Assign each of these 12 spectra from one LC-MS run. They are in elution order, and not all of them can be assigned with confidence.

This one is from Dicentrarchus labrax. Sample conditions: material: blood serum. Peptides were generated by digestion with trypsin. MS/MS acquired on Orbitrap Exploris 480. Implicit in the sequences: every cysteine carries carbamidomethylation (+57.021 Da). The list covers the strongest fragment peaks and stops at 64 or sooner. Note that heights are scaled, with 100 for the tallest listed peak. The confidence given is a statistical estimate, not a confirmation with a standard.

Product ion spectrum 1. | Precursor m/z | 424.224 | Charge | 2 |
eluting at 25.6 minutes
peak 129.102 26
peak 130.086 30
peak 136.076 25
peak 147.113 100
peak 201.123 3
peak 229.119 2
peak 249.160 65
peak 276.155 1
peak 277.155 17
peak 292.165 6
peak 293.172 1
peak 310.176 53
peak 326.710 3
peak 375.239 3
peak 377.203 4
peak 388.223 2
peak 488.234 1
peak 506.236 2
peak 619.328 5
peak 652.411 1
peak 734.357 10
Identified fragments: 129.102 [y1-H2O]; 130.086 [y1-NH3]; 147.113 [y1]; 201.123 [a2]; 229.119 [b2]; 276.155 [y2]; 377.203 [y3]; 488.234 [y4-H2O]; 619.328 [y5]; 734.357 [y6]
First choice: IDIETEK
Probability: 0.95

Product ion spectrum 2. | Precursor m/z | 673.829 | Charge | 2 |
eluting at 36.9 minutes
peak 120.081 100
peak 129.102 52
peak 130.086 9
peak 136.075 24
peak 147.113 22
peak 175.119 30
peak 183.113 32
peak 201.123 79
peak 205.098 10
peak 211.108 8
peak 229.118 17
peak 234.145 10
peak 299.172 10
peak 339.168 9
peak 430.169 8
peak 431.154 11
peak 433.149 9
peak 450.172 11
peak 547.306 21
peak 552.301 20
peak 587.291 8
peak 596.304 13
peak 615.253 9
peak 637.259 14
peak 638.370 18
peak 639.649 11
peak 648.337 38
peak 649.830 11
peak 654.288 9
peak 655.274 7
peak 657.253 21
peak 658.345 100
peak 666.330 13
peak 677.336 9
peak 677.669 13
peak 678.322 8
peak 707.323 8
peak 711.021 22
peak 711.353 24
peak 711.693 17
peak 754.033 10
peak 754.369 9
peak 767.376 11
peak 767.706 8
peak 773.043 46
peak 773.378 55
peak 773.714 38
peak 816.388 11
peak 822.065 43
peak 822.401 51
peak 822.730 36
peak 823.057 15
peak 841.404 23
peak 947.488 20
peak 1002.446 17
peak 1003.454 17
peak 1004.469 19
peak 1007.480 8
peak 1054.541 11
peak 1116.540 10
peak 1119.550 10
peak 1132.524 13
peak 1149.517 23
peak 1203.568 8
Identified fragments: no ion series assigned
First choice: no confident match

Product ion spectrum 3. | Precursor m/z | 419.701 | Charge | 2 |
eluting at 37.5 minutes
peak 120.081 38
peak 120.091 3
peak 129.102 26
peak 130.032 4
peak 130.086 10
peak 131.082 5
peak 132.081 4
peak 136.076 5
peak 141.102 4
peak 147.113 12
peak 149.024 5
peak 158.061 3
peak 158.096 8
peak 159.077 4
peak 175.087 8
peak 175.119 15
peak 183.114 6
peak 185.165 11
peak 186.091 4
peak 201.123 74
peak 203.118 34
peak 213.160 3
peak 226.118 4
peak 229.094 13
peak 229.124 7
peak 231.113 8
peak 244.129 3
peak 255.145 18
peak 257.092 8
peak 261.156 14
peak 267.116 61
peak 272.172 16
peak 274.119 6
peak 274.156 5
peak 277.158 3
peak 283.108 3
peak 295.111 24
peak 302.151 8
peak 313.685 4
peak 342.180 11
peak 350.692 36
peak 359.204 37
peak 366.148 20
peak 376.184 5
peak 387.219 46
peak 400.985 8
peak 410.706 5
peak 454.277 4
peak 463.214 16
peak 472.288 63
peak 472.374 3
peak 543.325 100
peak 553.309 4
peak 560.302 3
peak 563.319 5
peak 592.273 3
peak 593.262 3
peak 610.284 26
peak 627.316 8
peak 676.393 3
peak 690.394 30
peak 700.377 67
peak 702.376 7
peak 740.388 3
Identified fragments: 129.102 [y1-H2O]; 130.086 [y1-NH3]; 136.076 [imm Y]; 147.113 [y1]; 201.123 [a2]; 244.129 [y2-NH3]; 261.156 [y2]; 376.184 [y3]; 463.214 [b4]; 592.273 [y5-H2O]; 593.262 [y5-NH3]; 610.284 [y5]
First choice: VEYADNK
Probability: 0.40
Other contenders: something else (0.60)
Likely co-fragmented peptide: M(ox)FALSPR (2+), giving 175.119 [y1]; 272.172 [y2]; 295.111 [b2]; 359.204 [y3]; 366.148 [b3]; 472.288 [y4]; 543.325 [y5]; 690.394 [y6]

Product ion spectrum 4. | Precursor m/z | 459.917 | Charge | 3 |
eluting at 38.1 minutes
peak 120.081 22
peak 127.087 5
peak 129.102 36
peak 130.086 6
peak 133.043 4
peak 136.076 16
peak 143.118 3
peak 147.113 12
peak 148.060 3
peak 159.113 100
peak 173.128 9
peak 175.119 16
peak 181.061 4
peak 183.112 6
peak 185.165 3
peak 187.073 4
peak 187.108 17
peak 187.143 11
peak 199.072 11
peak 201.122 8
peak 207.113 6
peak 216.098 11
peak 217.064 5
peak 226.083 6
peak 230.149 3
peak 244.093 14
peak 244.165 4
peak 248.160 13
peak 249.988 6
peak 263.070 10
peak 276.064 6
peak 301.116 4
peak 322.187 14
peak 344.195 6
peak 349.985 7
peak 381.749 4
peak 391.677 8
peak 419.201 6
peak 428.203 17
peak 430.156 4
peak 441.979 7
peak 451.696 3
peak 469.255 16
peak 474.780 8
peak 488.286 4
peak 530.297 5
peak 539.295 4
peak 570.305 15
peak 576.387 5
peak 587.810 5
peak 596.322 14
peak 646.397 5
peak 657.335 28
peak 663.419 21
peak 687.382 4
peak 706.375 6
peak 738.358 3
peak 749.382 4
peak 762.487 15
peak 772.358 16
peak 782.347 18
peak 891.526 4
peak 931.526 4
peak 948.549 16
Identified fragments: no ion series assigned
First choice: unknown

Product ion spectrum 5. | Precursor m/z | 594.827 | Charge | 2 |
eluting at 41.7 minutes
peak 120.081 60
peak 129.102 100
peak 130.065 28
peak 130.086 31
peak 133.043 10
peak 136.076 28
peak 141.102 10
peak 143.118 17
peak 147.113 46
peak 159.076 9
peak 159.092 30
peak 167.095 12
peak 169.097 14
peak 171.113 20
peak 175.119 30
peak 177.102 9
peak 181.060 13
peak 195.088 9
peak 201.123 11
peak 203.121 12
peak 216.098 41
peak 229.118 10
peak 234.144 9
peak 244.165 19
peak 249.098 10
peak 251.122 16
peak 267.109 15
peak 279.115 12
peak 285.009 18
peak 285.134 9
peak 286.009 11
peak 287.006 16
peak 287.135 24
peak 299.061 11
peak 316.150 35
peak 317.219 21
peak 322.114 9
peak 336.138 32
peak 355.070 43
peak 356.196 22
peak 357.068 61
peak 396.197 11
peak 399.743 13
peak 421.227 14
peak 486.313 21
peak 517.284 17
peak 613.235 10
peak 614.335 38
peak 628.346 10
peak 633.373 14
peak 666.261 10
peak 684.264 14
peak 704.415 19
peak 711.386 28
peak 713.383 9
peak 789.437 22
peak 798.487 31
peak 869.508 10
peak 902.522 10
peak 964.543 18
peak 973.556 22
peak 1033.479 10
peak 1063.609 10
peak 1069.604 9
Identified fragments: 129.102 [y1-H2O]; 130.086 [y1-NH3]; 147.113 [y1]; 216.098 [b2]; 287.135 [b3]; 789.437 [y7]; 902.522 [y8]; 973.556 [y9]
First choice: SQAITEAVLEK
Probability: 0.65
Other contenders: something else (0.35)

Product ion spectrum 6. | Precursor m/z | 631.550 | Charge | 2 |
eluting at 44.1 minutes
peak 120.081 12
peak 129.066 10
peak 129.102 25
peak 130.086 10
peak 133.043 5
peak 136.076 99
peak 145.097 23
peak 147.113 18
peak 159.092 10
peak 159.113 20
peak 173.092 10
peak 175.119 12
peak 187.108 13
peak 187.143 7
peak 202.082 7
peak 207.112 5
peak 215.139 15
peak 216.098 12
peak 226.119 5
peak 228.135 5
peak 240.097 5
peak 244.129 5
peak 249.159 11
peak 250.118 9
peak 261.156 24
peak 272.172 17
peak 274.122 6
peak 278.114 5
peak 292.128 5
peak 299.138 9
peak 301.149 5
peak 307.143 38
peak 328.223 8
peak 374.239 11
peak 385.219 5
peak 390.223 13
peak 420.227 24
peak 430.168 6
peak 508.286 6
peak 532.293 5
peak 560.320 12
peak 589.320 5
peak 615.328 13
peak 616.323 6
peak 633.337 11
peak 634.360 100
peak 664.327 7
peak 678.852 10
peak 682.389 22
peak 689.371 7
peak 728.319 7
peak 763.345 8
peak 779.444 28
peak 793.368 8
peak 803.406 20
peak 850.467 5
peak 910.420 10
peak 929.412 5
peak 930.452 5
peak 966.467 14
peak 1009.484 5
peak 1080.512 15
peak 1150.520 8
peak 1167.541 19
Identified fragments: no ion series assigned
First choice: none found

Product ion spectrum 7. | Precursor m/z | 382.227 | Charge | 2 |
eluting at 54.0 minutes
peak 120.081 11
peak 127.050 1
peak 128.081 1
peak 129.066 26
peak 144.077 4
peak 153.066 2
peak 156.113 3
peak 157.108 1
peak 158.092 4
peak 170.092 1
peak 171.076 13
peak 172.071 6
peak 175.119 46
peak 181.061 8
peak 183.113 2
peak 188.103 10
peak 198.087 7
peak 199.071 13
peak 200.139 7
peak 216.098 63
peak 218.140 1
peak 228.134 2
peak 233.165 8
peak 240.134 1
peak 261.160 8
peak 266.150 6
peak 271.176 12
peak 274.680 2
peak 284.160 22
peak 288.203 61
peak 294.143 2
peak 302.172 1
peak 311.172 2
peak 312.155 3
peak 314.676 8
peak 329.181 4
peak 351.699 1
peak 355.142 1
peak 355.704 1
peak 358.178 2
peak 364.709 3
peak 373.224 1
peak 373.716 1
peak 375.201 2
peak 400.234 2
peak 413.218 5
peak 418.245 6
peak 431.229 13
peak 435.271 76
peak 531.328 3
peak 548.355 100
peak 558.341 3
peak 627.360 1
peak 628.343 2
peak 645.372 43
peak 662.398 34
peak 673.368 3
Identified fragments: no ion series assigned
First choice: no peptide assigned

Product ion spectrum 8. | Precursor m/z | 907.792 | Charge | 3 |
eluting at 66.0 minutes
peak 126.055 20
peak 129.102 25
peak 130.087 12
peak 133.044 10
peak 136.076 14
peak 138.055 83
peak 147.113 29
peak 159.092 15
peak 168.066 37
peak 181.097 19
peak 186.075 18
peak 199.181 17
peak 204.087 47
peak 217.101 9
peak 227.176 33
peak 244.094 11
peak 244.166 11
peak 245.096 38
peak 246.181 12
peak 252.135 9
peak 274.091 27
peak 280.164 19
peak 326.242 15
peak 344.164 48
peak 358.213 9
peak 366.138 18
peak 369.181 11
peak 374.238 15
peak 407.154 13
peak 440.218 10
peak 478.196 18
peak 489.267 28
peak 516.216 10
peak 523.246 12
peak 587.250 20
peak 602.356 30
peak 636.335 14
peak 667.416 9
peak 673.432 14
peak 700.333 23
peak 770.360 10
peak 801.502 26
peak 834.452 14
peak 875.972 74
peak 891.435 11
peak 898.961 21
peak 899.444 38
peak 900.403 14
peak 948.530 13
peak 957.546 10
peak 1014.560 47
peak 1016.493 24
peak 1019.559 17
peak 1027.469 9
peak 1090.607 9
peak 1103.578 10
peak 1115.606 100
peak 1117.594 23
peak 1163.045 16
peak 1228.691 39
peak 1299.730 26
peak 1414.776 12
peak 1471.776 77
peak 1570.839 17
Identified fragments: 129.102 [y1-H2O]; 130.087 [y1-NH3]; 133.044 [imm C(cam)]; 147.113 [y1]; 199.181 [a2]; 227.176 [b2]; 244.166 [y2]; 326.242 [b3]; 358.213 [y3]; 667.416 [y6]; 1163.045 [y21^2]
First choice: LLVAPNTANINNCHGSCAFPLVNPK
Probability: 0.80
Other contenders: something else (0.20)
Likely co-fragmented peptide: M(ox)PVGDAITGNQILDQVK (2+), giving 245.096 [b2]; 246.181 [y2]; 344.164 [b3]; 374.238 [y3]; 489.267 [y4]; 516.216 [b5]; 587.250 [b6]; 602.356 [y5]; 700.333 [b7]; 1014.560 [y9]; 1115.606 [y10]; 1228.691 [y11]; 1299.730 [y12]; 1471.776 [y14]; 1570.839 [y15]

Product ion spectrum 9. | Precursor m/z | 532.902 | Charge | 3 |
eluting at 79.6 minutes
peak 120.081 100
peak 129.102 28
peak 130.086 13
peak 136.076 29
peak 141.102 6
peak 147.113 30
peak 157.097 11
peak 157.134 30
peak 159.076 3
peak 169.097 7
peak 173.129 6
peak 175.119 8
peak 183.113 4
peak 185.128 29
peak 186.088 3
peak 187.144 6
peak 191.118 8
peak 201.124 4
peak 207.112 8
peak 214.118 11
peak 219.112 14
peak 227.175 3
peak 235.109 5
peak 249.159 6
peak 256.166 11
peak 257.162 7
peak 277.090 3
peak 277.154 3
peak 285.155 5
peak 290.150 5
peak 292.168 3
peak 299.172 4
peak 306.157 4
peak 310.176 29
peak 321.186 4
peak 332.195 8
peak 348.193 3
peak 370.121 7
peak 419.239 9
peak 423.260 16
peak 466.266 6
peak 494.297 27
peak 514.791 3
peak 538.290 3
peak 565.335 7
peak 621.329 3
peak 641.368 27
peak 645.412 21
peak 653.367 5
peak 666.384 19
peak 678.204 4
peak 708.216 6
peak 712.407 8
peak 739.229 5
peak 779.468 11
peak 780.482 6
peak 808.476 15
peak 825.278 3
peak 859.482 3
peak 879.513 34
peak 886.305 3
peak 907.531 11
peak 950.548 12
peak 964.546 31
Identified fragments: no ion series assigned
First choice: no reliable match
A peptide near this m/z would explain some peaks: VGGALTVTAFK (2+), giving 147.113 [y1]; 157.097 [b2]; 214.118 [b3]; 285.155 [b4]; 466.266 [y4]; 565.335 [y5]; 666.384 [y6]; 779.468 [y7]; 964.546 [y10]

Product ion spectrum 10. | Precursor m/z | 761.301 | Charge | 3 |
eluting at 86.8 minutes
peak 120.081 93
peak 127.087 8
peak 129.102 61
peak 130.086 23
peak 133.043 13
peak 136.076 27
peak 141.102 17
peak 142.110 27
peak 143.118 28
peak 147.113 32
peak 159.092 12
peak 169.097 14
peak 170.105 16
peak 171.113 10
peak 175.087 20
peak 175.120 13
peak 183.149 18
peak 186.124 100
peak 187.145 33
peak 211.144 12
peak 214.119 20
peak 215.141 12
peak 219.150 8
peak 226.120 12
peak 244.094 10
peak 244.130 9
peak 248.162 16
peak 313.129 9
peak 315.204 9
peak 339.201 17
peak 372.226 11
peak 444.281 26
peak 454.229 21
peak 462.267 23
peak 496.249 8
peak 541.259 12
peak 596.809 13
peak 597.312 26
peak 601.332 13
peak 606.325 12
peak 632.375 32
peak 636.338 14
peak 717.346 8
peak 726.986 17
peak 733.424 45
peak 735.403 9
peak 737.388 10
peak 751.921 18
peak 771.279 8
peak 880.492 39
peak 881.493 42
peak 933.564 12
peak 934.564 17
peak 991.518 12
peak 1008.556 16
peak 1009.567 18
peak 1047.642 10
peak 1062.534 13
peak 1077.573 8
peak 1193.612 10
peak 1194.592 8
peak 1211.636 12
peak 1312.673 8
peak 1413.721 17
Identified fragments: no ion series assigned
First choice: unassigned

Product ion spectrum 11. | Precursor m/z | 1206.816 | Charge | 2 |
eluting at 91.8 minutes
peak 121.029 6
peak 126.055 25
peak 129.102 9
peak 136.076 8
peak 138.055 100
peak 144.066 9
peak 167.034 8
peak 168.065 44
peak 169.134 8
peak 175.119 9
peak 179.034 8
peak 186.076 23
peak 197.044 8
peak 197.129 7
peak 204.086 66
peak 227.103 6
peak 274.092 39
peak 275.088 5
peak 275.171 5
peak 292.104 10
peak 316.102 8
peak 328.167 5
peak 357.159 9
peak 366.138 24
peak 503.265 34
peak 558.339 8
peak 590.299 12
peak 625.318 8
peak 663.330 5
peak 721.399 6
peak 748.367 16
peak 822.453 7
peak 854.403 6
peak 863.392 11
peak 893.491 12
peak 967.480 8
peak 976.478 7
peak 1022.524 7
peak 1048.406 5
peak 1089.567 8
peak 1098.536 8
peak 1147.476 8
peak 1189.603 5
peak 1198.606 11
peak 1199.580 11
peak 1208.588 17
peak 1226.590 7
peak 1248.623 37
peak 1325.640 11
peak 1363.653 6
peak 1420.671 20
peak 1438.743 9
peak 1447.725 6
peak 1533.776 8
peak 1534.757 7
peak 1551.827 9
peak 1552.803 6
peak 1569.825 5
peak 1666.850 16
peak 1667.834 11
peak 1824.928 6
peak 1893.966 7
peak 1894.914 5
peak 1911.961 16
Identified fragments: no ion series assigned
First choice: no confident match

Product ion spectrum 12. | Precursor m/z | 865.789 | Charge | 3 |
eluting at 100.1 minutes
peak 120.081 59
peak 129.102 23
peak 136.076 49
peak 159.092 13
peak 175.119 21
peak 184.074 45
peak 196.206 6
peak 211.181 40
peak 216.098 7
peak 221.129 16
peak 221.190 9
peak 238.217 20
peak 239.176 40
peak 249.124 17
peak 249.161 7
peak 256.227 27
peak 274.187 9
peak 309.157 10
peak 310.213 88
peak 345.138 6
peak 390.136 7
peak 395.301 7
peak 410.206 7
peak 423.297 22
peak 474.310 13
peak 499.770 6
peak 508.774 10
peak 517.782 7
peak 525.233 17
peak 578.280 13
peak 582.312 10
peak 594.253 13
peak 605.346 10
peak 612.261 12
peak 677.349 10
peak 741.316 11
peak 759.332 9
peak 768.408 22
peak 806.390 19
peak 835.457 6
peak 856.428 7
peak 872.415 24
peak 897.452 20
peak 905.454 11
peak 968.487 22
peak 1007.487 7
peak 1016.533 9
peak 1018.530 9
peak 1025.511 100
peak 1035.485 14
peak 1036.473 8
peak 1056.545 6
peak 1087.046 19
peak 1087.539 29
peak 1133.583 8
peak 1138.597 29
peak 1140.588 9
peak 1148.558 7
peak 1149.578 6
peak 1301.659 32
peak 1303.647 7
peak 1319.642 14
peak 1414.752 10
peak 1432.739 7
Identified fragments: no ion series assigned
First choice: no peptide assigned